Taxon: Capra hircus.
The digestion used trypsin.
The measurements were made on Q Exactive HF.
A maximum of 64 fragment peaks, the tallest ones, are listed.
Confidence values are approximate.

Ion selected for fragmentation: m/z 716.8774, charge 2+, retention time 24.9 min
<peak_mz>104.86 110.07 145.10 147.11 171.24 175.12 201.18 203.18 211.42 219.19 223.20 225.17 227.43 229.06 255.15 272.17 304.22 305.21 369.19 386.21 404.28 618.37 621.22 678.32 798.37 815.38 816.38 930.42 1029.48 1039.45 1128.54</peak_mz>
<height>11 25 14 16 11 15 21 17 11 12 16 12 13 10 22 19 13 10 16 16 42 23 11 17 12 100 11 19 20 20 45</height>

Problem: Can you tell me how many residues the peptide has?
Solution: Peptide length = 9 residues.

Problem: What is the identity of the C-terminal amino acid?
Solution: R (arginine).

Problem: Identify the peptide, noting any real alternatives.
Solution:
* (itraq8)-VVDHYENPR (near certain, 99%)

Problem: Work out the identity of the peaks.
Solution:
y1	175.12
y2	272.17
y3	386.21
y5	678.32
y6	815.38
y7	930.42
y8	1029.48
b1	404.28
b3	618.37
y2-NH3	255.15
y3-NH3	369.19
y6-NH3	798.37
imm H	110.07

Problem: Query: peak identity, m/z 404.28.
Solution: m/z 404.28 represents b1, namely the first residue (V), charge 1+.

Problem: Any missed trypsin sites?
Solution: Zero.